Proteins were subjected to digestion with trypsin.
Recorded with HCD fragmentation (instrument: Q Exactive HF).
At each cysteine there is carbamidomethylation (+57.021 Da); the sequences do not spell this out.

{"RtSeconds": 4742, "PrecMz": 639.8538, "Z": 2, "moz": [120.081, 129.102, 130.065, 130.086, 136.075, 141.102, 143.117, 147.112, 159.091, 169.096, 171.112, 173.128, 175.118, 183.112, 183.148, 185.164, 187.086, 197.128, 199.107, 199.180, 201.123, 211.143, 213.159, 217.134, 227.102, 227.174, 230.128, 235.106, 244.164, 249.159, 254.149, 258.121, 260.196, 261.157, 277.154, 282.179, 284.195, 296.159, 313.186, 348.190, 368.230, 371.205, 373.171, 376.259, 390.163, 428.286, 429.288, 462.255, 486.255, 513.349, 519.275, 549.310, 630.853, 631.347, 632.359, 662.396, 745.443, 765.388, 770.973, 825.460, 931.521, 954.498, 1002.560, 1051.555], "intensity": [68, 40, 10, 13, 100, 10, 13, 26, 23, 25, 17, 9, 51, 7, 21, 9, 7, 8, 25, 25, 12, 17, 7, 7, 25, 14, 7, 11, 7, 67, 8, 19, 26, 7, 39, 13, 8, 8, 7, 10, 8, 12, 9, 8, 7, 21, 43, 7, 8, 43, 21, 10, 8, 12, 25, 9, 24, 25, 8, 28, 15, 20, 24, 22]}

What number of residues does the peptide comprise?
Length: 11 residues.

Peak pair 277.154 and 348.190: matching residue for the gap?
The gap equals 71.036 and corresponds to alanine (A), which has a residue mass of 71.037.

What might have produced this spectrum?
LYAWLLGSDIK, 0.99

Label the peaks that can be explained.
* 129.10 = y1-H2O
* 130.09 = y1-NH3
* 136.08 = imm Y
* 147.11 = y1
* 159.09 = imm W
* 249.16 = a2
* 260.20 = y2
* 277.15 = b2
* 284.20 = internal LLG
* 348.19 = b3
* 371.21 = internal AWL
* 373.17 = internal LGSD
* 462.26 = y4
* 519.28 = y5
* 630.85 = p-H2O++
* 631.35 = p-NH3++
* 632.36 = y6
* 745.44 = y7
* 931.52 = y8
* 1002.56 = y9